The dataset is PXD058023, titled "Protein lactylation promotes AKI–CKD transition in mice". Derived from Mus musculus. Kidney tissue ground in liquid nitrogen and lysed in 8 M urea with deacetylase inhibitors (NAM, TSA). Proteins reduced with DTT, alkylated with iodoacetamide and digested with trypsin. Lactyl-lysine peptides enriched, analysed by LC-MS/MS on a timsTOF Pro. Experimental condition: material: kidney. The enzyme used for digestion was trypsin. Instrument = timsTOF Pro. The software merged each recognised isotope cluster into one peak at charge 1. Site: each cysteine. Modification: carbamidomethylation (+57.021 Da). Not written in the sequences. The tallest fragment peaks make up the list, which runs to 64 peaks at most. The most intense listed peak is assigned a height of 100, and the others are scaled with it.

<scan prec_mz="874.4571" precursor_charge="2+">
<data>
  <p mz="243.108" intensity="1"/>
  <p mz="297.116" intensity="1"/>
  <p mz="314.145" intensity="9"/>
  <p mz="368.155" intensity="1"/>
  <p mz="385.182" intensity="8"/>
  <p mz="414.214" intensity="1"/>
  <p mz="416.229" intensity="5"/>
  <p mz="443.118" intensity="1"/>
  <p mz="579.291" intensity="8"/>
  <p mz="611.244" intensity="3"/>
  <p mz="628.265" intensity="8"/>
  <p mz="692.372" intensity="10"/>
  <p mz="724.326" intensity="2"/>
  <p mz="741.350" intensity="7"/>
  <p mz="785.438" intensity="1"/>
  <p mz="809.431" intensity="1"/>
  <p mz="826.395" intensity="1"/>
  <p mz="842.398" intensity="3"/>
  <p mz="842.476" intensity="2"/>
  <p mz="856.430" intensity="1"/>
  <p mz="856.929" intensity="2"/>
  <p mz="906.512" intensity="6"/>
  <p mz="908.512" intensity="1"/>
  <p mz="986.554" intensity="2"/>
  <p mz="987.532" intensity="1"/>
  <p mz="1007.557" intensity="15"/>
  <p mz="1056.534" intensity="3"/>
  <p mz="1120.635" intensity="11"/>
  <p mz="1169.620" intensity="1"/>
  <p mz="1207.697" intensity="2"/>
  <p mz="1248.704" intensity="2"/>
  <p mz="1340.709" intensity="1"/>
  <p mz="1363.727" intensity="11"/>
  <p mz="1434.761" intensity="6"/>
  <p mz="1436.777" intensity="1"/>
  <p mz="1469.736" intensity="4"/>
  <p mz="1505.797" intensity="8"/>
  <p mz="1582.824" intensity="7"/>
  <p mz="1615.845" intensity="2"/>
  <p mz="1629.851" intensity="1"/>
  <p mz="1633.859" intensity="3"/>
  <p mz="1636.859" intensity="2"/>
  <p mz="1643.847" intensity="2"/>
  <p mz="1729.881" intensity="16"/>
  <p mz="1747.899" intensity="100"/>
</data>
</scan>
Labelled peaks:
- 416.23: y3
- 579.29: y4
- 692.37: y5
- 906.51: y6
- 1007.56: y7
- 1120.64: y8
- 1248.70: y9
- 1363.73: y10
- 1434.76: y11
- 1505.80: y12
- 1633.86: y13
- 243.11: b2
- 314.15: b3
- 385.18: b4
- 628.27: b6
- 741.35: b7
- 842.40: b8
- 1056.53: b9
- 1169.62: b10
- 1469.74: b12
- 1582.82: b13
- 1615.85: y13-H2O
- 297.12: b3-NH3
- 368.16: b4-NH3
- 611.24: b6-NH3
- 724.33: b7-NH3
- 1747.90: prec
- 414.21: int(LYH)
Candidate sequences:
* NQAADQITK[+86.0368]LYHLF	good, 90%
Mods: hydroxyisobutyrylation on K9
Monoisotopic mass: 1746.8941 Da
Share of listed intensity explained: 86%
Bonds covered: 13 of 13
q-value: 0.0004
Measured neutral mass: 1746.900 Da
Termini: one end was not made by the enzyme